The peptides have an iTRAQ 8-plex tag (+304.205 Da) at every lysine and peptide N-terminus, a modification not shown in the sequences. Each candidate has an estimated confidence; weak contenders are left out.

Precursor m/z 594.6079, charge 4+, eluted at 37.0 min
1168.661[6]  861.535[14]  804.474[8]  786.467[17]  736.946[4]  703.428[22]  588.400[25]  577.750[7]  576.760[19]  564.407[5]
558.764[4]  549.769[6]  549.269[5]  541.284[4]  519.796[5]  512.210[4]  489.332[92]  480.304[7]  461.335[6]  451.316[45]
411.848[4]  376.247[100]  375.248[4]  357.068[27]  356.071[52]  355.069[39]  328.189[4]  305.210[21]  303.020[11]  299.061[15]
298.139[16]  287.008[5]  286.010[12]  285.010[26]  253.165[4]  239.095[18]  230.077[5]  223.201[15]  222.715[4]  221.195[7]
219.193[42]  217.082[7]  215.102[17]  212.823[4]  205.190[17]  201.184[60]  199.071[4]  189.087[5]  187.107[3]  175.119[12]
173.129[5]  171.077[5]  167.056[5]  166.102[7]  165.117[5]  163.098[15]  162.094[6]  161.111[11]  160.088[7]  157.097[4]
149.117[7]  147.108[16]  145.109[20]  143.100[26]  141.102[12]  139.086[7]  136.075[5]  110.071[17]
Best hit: AIVDTVDNLLRPEALK
How sure: 0.99
Runners-up: none close
Molecular formula: C92[13C]14H183N27[15N]2O31
Monoisotopic mass: 2374.4045 Da
Precursor error: -0.9 ppm
Share of listed intensity explained: 36%
Backbone bonds with an ion: 9 of 15
What each peak is: int PEA at 298.139, tag ion at 305.210, b1 at 376.247, y1 at 451.316, a2 at 461.335, b2 at 489.332, y2 at 564.407, b3 at 588.400, b4 at 703.428, y10^2 at 736.946, y11^2 at 786.467, b5 at 804.474, y5 at 861.535

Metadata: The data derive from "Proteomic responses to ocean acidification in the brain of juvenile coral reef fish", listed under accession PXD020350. The sample under study is from Acanthochromis polyacanthus. Proteins were proteolysed with trypsin. Tandem mass spectra were obtained on Q Exactive HF.